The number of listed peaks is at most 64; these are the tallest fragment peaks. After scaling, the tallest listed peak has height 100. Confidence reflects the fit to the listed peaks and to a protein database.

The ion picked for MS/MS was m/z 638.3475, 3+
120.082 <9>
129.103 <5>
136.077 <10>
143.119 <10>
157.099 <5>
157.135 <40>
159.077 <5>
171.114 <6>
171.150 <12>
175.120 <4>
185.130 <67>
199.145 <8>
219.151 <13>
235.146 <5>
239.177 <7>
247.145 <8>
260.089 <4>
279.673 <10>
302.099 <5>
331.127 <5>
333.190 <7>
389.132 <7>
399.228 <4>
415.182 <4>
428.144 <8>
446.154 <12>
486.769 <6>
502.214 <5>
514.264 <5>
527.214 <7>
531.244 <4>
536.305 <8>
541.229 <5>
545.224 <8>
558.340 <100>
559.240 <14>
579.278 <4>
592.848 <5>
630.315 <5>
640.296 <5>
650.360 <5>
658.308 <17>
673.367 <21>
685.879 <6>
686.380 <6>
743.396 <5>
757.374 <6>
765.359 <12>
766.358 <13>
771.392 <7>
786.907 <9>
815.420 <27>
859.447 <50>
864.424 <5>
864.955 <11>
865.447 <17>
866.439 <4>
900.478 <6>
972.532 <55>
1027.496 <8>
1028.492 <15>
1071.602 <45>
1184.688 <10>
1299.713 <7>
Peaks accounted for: [(129.103, "internal VG-CO"), (143.119, "internal AV-CO"), (157.099, "internal VG"), (157.135, "a2"), (159.077, "internal GT"), (171.114, "internal AV"), (175.120, "y1"), (185.130, "b2"), (260.089, "internal GSD"), (279.673, "y5 2+"), (302.099, "internal DAD"), (331.127, "internal GSDA"), (333.190, "y3"), (389.132, "internal SDAD"), (399.228, "internal ADIV"), (486.769, "y8 2+"), (536.305, "y9 2+"), (558.340, "y5"), (592.848, "y10 2+"), (650.360, "y11 2+"), (673.367, "y6"), (685.879, "y12 2+"), (686.380, "y12 2+ M+1"), (743.396, "y13 2+"), (786.907, "y14 2+"), (815.420, "y15 2+"), (859.447, "y7"), (864.955, "y16 2+"), (900.478, "y17 2+"), (972.532, "y8"), (1071.602, "y9"), (1184.688, "y10"), (1299.713, "y11")]
Sequences that fit:
* IAVGSDADIVIWDPKGTR - secure
Formula: C85H137N23O27; Bonds covered: 15 of 17; Source protein: Dihydropyrimidinase (DPYS, Q14117); Position in protein: 395-412; Organism: Homo sapiens

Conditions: The sample was prepared from Homo sapiens. Proteolysis: trypsin. Ions fragmented via HCD.